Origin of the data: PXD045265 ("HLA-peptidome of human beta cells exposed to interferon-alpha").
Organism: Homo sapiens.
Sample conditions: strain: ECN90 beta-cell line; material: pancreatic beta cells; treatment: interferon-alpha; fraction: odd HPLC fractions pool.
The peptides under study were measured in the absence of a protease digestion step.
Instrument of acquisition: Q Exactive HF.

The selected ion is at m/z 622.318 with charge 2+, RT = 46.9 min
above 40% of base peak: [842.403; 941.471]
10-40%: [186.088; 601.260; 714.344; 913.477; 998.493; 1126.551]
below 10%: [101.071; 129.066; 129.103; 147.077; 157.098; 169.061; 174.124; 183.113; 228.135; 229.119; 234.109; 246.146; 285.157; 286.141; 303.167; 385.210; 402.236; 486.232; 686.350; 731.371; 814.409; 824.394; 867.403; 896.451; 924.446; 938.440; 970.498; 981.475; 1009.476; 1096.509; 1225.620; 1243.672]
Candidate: REAEDLQVGQV, 0.99
PTMs: none
Monoisotopic mass: 1242.6204 Da
Backbone bonds with an ion: 7 of 10
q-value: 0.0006
Protein match: Insulin (INS, P01308)
Location: 56-66
Taxon: Homo sapiens
Fragment ions:
ion	m/z
b7	842.403
b8	941.471
b9	998.493
b6	714.344
a8	913.477
b5	601.260
internal GQ	186.088
b10	1126.551
y3-NH3	286.141
y2-NH3	229.119
y3-H2O	285.157
y3	303.167
a7	814.409
y2-H2O	228.135
y2	246.146
y4	402.236
b8-NH3	924.446
imm. Q	101.071
b9-NH3	981.475
b4	486.232
a6	686.350
y4-NH3	385.210
b7-H2O	824.394
a9	970.498
internal VG	157.098
internal VG-CO	129.103